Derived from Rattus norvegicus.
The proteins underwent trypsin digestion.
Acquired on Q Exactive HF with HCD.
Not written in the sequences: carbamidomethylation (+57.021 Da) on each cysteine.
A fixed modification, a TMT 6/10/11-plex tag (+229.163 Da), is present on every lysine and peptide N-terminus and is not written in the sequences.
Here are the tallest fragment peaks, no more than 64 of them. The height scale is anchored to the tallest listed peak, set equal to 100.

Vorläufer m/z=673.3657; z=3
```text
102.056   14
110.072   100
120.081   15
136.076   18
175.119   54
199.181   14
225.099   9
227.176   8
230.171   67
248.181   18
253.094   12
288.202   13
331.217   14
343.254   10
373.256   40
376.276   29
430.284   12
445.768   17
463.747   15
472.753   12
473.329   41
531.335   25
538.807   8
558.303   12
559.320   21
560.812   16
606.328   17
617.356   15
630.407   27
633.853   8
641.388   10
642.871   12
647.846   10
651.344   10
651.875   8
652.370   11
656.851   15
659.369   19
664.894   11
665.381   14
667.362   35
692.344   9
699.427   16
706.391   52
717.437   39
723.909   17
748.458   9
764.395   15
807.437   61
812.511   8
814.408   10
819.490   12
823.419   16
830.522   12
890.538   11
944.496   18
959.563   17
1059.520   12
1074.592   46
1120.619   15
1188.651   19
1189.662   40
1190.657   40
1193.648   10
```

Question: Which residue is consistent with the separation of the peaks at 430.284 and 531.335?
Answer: They sit 101.051 apart, and that matches threonine (T) (residue mass 101.048).

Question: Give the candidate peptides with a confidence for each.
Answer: TVTVSLEDHTFADVVR - firm, 99%

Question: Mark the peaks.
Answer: 102.06 (immonium E), 110.07 (immonium H), 120.08 (immonium F), 175.12 (y1), 225.10 (int(DH-CO)), 230.17 (tag ion), 253.09 (int(DH)), 331.22 (b1), 373.26 (y3), 430.28 (b2), 463.75 (y8-H2O 2+), 472.75 (y8 2+), 531.34 (b3), 559.32 (y5), 606.33 (b9 2+), 630.41 (b4), 647.85 (b10-H2O 2+), 656.85 (b10 2+), 667.36 (p-H2O 3+), 699.43 (b5-H2O), 706.39 (y6), 717.44 (b5), 807.44 (y7), 812.51 (b6-H2O), 814.41 (b13-H2O 2+), 823.42 (b13 2+), 830.52 (b6), 944.50 (y8), 959.56 (b7), 1059.52 (y9), 1074.59 (b8), 1193.65 (b9-H2O)

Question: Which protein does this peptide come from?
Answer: Protein O-linked-mannose beta-1,4-N-acetylglucosaminyltransferase 2 (Pomgnt2, Q5NDF0), residues 318 to 333.

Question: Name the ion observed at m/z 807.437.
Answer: The ion observed at m/z 807.437 is y7. It represents the last 7 residues (TFADVVR), charge 1+.

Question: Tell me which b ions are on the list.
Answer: b1, b2, b3, b4, b5, b6, b7, b8, b9, b10 and b13.